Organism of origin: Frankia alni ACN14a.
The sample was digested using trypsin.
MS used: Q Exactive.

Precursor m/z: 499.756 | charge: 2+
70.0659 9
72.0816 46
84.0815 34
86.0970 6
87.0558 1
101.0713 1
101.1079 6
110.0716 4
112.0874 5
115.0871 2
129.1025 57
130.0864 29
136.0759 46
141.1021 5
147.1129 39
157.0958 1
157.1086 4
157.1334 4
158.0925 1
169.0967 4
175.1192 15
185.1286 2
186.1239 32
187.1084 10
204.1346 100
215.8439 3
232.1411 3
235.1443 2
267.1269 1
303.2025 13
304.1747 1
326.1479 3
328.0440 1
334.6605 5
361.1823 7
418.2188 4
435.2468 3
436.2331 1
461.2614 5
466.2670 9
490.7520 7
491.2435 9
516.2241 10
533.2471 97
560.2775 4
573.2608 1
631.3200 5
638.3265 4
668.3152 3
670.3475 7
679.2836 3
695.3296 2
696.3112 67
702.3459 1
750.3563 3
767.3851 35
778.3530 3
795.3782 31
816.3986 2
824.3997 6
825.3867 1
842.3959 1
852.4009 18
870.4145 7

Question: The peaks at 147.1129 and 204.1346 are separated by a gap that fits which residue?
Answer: The spacing comes out at 57.0217. That corresponds to glycine (G), residue mass 57.0215.

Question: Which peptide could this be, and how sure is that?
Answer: RFNDYVGK (0.99)

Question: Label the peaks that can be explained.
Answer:
72.0816  imm V
84.0815  imm K-NH3
87.0558  imm N
101.1079  imm K
112.0874  imm R-NH3
129.1025  y1-H2O
130.0864  y1-NH3
136.0759  imm Y
147.1129  y1
157.0958  internal-VG
186.1239  y2-H2O
187.1084  y2-NH3
204.1346  y2
267.1269  b4²⁺
303.2025  y3
304.1747  b2
418.2188  b3
466.2670  y4
490.7520  precursor-H2O²⁺
491.2435  precursor-NH3²⁺
516.2241  b4-NH3
533.2471  b4
668.3152  a5
679.2836  b5-NH3
695.3296  y6
696.3112  b5
767.3851  a6
778.3530  b6-NH3
795.3782  b6
824.3997  y7-H2O
825.3867  y7-NH3
842.3959  y7
852.4009  b7

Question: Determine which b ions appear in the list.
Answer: b2, b3, b4, b5, b6 and b7.

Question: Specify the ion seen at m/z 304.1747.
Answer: The ion at m/z 304.1747 is b2, corresponding to the first 2 residues (RF), charge 1+.